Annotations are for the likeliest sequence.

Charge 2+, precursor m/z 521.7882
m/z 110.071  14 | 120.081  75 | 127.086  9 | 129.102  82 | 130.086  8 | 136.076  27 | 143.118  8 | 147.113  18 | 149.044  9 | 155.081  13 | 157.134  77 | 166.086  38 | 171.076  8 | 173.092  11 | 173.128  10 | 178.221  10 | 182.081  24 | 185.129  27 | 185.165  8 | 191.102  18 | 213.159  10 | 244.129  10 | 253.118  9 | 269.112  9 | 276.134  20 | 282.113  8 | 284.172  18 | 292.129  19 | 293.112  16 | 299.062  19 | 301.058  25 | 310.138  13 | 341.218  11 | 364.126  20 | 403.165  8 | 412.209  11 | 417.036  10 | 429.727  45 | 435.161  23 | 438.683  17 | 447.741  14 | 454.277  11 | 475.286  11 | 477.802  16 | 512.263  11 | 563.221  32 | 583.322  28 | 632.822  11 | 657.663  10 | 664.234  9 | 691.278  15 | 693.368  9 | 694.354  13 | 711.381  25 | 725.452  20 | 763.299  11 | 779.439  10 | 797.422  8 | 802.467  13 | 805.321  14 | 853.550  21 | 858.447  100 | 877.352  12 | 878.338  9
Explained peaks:
147.113,y1 +K
284.172,y2 +H
454.277,y4 +AV
583.322,y5 +E
711.381,y6 +Q
858.447,y7 +F
429.727,y7++
185.129,b2 +AI
129.102,y1-H2O
130.086,y1-NH3
693.368,y6-H2O
694.354,y6-NH3
157.134,a2
110.071,imm H
120.081,imm F
Best candidate: AIFQEAVHK
Posterior probability: 0.99
Close rivals: none close
Molecular formula: C48H75N13O13
Theoretical neutral mass: 1041.5607 Da
Share of listed intensity explained: 44%
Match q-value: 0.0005
Taxon: Homo sapiens

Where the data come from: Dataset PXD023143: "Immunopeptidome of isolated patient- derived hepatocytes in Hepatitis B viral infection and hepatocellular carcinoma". This one is from Homo sapiens. Sample conditions: extract: HLA-I bound peptides (immunoprecipitation). The workflow contained no protease digestion step. Setup: Orbitrap Fusion Lumos, HCD.